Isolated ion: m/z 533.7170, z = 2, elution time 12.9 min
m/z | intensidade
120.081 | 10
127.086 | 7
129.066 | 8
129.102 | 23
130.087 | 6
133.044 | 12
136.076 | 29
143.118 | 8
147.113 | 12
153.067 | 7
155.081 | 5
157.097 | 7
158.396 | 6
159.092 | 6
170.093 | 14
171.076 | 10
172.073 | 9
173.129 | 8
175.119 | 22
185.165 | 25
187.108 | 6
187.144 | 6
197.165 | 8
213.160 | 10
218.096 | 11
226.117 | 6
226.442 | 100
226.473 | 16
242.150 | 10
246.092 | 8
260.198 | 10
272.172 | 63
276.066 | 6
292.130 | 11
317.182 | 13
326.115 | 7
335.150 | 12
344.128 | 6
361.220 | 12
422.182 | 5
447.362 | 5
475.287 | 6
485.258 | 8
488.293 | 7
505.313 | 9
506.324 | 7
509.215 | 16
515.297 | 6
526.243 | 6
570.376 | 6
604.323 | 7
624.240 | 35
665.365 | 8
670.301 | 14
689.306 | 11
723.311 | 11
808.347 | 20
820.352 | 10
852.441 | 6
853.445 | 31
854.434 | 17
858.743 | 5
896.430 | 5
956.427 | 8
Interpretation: [Gln->pyro-Glu]-QTMVDSSC[Carbamidomethyl]R - 0.90
Modified residues: cyclisation to pyroglutamate on the N-terminus and carbamidomethylation on C8; Elemental formula: C40H67N13O17S2; Calculated monoisotopic mass: 1065.4219 Da; Mass error: -2.3 ppm; Bond coverage: 6 of 8; Protein: von Willebrand factor (VWF, P04275); Position in protein: 1053-1061; Organism: Homo sapiens; Measured neutral mass: 1065.419 Da; Residues whose order the peaks leave open: Q1-M3
Ions assigned: 624.240 (y5) | 175.119 (y1) | 509.215 (y4) | 133.044 (imm. C(cam)) | 335.150 (y2) | 723.311 (y6) | 326.115 (b3-H2O) | 344.128 (b3) | 422.182 (y3)

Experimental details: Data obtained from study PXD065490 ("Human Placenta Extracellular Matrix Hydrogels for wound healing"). Source species: Homo sapiens. Sample details: material: decellularized placental extracellular matrix. Protein digestion was performed with trypsin. Acquisition instrument: Orbitrap Exploris 480.